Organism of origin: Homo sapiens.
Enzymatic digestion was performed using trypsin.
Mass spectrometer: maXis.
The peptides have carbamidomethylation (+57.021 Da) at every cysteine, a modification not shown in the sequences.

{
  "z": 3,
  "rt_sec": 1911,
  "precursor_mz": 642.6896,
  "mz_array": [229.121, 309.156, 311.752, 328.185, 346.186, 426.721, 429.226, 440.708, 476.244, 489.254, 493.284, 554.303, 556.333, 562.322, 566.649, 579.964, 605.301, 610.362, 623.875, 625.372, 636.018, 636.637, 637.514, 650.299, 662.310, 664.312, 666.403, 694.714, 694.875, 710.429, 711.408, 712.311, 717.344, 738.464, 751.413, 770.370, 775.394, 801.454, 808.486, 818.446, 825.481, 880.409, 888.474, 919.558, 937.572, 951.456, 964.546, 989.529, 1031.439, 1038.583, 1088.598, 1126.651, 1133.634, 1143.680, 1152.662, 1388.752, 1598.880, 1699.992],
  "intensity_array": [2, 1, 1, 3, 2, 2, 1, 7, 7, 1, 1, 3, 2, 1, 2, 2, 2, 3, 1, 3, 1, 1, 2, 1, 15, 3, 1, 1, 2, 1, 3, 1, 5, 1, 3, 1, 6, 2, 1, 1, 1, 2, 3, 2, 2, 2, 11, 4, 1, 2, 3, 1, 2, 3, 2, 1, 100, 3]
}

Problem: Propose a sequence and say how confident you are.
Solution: DLVPLGDKVTILGETAER (very high)

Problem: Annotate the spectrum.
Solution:
229.12: b2
328.19: b3
476.24: y4
605.30: y5
623.88: b12-H2O(2+)
662.31: y6
694.88: y13(2+)
751.41: y14(2+)
775.39: y7
888.47: y8
989.53: y9
1038.58: b10
1088.60: y10
1388.75: y13
1598.88: y15

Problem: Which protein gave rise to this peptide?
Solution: Spectrin alpha chain, erythrocytic 1 (SPTA1, P02549), residues 1231 to 1248.

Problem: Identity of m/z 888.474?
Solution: Peak at m/z 888.474, assigned y8: the last 8 residues (ILGETAER), charge 1+.